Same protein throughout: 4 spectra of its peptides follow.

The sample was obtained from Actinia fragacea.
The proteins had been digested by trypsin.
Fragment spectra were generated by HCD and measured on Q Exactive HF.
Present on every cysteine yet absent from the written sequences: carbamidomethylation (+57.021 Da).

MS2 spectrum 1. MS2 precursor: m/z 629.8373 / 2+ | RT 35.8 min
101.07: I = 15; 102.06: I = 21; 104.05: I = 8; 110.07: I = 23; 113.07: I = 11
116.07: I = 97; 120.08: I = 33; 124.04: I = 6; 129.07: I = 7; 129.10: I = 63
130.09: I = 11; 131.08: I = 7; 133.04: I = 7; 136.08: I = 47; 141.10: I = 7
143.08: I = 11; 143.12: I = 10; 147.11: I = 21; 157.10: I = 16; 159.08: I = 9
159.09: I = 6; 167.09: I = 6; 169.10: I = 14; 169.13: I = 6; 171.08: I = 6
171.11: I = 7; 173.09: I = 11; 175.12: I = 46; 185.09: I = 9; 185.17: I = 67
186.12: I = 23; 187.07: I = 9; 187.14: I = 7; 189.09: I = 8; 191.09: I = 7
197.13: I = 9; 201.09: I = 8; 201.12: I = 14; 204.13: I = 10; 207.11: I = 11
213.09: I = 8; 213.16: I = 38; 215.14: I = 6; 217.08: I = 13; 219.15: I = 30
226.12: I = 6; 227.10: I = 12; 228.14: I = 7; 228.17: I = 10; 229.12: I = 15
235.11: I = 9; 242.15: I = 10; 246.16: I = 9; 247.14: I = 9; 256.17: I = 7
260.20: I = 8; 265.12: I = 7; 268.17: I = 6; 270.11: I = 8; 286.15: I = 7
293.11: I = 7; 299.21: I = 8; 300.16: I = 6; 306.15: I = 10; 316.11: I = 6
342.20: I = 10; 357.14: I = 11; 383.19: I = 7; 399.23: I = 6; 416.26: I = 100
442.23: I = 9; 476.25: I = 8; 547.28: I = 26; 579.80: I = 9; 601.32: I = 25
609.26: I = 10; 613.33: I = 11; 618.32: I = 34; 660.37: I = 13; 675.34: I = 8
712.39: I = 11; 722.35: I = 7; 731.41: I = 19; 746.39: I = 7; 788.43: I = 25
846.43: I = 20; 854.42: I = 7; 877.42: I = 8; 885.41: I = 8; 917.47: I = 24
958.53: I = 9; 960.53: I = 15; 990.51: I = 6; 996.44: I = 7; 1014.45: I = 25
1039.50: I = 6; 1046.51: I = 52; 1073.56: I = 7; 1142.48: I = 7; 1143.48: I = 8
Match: LVEADIAATAER (99%)
Peaks accounted for: 102.06 E immonium, 175.12 y1, 185.17 a2, 213.16 b2, 256.17 internal IAA, 286.15 y2-H2O, 300.16 internal VEA, 316.11 internal EAD, 342.20 b3, 476.25 y4, 547.28 y5, 618.32 y6, 712.39 b7, 731.41 y7, 846.43 y8, 917.47 y9, 1046.51 y10

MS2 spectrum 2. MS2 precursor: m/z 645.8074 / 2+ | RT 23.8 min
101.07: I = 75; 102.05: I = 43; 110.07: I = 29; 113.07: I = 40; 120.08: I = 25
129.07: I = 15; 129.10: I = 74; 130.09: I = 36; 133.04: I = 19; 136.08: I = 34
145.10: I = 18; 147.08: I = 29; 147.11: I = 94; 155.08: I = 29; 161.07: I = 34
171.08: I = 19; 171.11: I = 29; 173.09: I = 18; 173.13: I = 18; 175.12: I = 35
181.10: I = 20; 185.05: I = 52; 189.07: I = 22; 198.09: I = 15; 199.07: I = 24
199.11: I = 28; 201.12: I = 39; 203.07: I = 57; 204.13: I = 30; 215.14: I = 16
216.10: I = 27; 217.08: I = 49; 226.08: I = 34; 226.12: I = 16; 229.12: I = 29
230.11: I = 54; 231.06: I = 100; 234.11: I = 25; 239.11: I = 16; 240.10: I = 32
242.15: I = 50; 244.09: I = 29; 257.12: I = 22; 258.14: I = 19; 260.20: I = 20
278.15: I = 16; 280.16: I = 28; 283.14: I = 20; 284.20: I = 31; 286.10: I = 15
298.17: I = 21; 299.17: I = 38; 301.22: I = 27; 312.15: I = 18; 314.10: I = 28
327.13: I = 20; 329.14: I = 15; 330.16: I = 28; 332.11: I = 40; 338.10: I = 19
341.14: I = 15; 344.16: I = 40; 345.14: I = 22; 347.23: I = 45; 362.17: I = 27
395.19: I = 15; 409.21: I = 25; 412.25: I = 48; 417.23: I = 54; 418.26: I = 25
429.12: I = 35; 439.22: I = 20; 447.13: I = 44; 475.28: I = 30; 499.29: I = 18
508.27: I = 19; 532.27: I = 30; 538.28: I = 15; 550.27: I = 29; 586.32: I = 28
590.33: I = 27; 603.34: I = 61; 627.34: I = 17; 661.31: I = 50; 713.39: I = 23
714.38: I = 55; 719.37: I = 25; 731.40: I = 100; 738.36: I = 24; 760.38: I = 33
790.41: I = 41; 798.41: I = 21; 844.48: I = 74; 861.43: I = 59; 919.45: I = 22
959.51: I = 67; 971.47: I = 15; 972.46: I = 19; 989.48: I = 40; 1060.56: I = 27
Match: DDTDLQQQSLK (99%)
Peaks accounted for: 101.07 Q immonium, 129.10 y1-H2O, 130.09 y1-NH3, 147.11 y1, 203.07 a2, 231.06 b2, 260.20 y2, 312.15 internal TDL-H2O, 314.10 b3-H2O, 330.16 internal TDL, 332.11 b3, 344.16 internal QQS, 347.23 y3, 429.12 b4-H2O, 447.13 b4, 475.28 y4, 586.32 y5-NH3, 603.34 y5, 713.39 y6-H2O, 714.38 y6-NH3, 731.40 y6, 844.48 y7, 959.51 y8, 1060.56 y9

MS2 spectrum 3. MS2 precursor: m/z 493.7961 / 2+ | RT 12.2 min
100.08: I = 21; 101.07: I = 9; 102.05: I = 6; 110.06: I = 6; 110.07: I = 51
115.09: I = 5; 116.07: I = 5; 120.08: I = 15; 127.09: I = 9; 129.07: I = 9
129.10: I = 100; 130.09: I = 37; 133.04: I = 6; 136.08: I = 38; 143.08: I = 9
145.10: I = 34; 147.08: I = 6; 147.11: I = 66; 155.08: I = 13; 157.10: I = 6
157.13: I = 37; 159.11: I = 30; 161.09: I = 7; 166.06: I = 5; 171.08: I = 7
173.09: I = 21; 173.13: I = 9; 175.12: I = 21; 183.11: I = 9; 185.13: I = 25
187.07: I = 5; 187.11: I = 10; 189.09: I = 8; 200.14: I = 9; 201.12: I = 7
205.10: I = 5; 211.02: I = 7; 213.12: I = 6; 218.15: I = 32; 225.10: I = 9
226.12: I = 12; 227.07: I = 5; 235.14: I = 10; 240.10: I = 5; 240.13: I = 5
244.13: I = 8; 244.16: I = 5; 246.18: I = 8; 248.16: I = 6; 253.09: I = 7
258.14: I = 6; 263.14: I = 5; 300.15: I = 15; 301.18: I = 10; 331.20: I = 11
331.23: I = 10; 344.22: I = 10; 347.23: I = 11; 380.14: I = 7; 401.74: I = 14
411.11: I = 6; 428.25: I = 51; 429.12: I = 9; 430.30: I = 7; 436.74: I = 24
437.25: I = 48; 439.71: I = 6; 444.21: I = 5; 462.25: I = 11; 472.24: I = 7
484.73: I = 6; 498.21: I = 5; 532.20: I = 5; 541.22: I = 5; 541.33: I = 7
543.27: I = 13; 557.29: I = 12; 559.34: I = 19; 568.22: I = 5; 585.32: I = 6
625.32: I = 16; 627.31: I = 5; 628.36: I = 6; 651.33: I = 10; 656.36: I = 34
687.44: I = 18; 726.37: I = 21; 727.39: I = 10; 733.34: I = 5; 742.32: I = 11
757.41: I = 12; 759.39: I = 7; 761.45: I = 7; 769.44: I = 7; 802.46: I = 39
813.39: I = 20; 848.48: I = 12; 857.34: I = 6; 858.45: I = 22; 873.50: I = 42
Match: IADKEVIAK (99%)
Peaks accounted for: 102.05 E immonium, 129.10 y1-H2O, 130.09 y1-NH3, 147.11 y1, 157.13 a2, 185.13 b2, 200.14 y2-H2O, 201.12 y2-NH3, 218.15 y2, 300.15 b3, 331.23 y3, 344.22 y6^2, 401.74 y7^2, 428.25 b4, 430.30 y4, 437.25 y8^2, 444.21 internal ADKE, 472.24 internal DKEV, 541.33 y5-H2O, 557.29 b5, 559.34 y5, 628.36 a6, 656.36 b6, 687.44 y6, 769.44 b7, 802.46 y7, 873.50 y8

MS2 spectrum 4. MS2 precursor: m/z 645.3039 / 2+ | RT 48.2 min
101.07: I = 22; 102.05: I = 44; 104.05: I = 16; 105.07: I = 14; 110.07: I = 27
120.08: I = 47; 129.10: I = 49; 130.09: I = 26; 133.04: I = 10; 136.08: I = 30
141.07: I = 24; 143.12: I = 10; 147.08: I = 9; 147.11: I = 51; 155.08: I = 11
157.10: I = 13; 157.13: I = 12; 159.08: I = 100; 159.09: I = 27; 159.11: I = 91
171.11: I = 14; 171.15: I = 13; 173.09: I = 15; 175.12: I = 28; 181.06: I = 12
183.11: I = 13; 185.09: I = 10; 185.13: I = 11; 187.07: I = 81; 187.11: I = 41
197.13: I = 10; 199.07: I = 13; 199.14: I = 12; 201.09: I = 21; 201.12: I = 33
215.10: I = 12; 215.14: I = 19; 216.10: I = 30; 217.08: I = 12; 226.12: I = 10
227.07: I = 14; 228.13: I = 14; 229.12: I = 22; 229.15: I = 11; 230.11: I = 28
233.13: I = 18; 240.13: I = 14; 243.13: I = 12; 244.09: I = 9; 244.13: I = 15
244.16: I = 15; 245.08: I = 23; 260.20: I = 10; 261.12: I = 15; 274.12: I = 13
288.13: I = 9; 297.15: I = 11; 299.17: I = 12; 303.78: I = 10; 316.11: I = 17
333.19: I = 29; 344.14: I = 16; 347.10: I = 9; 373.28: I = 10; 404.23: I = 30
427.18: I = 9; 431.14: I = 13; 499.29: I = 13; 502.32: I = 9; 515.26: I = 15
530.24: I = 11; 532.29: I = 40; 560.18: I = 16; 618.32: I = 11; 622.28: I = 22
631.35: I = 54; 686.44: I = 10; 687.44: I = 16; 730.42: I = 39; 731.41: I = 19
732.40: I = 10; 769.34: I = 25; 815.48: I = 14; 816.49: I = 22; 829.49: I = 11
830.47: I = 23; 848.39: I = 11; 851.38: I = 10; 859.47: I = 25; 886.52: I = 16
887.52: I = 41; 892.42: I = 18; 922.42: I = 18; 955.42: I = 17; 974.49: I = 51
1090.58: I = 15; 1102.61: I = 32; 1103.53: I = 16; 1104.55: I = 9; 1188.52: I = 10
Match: DAEDEVVQAWK (99%)
Peaks accounted for: 101.07 Q immonium, 102.05 E immonium, 129.10 y1-H2O, 130.09 y1-NH3, 147.11 y1, 159.08 a2, 159.09 W immonium, 187.07 b2, 299.17 internal VQA, 316.11 b3, 333.19 y2, 344.14 internal DEV, 404.23 y3, 431.14 b4, 515.26 y4-NH3, 532.29 y4, 560.18 b5, 631.35 y5, 730.42 y6, 859.47 y7, 974.49 y8, 1103.53 y9

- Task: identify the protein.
  Spectrin beta chain (LOC116290061, A0A6P8HCV3, Actinia tenebrosa).